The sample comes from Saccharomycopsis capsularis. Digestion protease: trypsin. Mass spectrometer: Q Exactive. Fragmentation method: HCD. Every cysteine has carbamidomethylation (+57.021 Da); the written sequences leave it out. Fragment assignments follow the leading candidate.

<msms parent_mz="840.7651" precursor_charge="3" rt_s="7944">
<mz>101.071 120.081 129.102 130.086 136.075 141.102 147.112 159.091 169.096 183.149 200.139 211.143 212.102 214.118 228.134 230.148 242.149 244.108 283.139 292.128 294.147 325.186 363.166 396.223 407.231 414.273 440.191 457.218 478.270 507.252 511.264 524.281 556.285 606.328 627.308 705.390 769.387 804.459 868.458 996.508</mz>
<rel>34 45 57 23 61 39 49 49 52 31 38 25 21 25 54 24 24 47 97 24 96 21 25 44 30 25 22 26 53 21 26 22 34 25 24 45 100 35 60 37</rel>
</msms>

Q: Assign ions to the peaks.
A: y1 +K at 147.112 | y2 +M[Oxidation] at 294.147 | y3 +I at 407.231 | y4 +A at 478.270 | y5 +Q at 606.328 | y6 +Y at 769.387 | y7 +V at 868.458 | y8 +Q at 996.508 | b2 +WG at 244.108 | b4 +VN at 457.218 | b5 +V at 556.285 | y1-H2O at 129.102 | y1-NH3 at 130.086 | y2-CH4SO at 230.148 | y6-CH4SO at 705.390 | y7-CH4SO at 804.459 | b4-NH3 at 440.191 | internal PA-CO at 141.102 | internal PA at 169.096 | internal VQ-CO at 200.139 | internal VN at 214.118 | internal VQ at 228.134 | internal LQ at 242.149 | internal PAN at 283.139 | internal YQ at 292.128 | internal YQA at 363.166 | internal PANL at 396.223 | internal PANLQ at 524.281 | imm. Q at 101.071 | imm. Y at 136.075 | imm. W at 159.091

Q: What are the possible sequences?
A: WGVNVQTLSGSPANLQVYQAIM[Oxidation]K [high, 99%]